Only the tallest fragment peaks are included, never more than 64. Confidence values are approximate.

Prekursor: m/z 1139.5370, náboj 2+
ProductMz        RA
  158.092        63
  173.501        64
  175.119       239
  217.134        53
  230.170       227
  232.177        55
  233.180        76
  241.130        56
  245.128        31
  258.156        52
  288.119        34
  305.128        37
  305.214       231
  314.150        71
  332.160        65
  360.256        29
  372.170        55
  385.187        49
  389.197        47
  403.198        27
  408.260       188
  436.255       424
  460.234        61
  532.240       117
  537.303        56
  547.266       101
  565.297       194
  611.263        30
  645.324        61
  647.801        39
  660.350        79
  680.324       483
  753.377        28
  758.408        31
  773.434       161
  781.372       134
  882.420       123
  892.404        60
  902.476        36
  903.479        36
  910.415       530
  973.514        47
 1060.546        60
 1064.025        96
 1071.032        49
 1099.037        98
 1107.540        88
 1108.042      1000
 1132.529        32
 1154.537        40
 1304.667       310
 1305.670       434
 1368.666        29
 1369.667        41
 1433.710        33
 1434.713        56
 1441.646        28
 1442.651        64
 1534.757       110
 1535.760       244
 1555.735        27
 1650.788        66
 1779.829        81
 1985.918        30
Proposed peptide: [+304.2071]-MEDTEPFSAELLSAMM[+15.9949]R
Estimated confidence: very likely
Alternative assignments: [+304.2071]-MEDTEPFSAELLSAM[+15.9949]MR (long shot)
Same sequence; the site is what is uncertain.
Modifications: a TMTpro tag on the N-terminus and oxidation on M16; Molecular formula: C90[13C]7H157N21[15N]2O33S3; Calculated mass: 2277.0652 Da; Explained intensity: 66%; Backbone bonds with an ion: 9 of 16; Source protein: Guanine nucleotide-binding protein G(o) subunit alpha (Gnao1, P59215); Protein positions: 114-130; Order not shown by the fragments: P6-F7, S8-E10, S13-M16
Assignments (top candidate): 175.119 y1, 611.263 y5, 1368.666 y12, 436.255 b1, 565.297 b2, 680.324 b3, 781.372 b4, 910.415 b5, 1154.537 b7, 1441.646 b10, 158.092 y1-NH3, 258.156 y2-CH4SO, 305.128 y2-NH3, 389.197 y3-CH4SO, 460.234 y4-CH4SO, 547.266 y5-CH4SO, 660.350 y6-CH4SO, 773.434 y7-CH4SO, 902.476 y8-CH4SO, 973.514 y9-CH4SO, 1060.546 y10-CH4SO, 1304.667 y12-CH4SO, 1433.710 y13-CH4SO, 1534.757 y14-CH4SO, 892.404 b5-H2O, 408.260 a1, 537.303 a2, 753.377 a4, 882.420 a5, 1107.540 precursor-CH4SO++, 288.119 internal SAE, 314.150 internal PFS-H2O, 332.160 internal PFS, 403.198 internal PFSA, 532.240 internal PFSAE, 645.324 internal PFSAEL, 305.214 cleaved tag, 903.479 y8-CH4SO isotope, 1305.670 y12-CH4SO isotope, 1369.667 y12 isotope, 1434.713 y13-CH4SO isotope

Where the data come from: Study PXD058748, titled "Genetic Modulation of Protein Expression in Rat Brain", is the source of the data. The sample originates from Rattus norvegicus. Sample details: material: whole brain. Proteolytic enzyme: trypsin. Fragmentation by HCD; spectra measured on Orbitrap Fusion.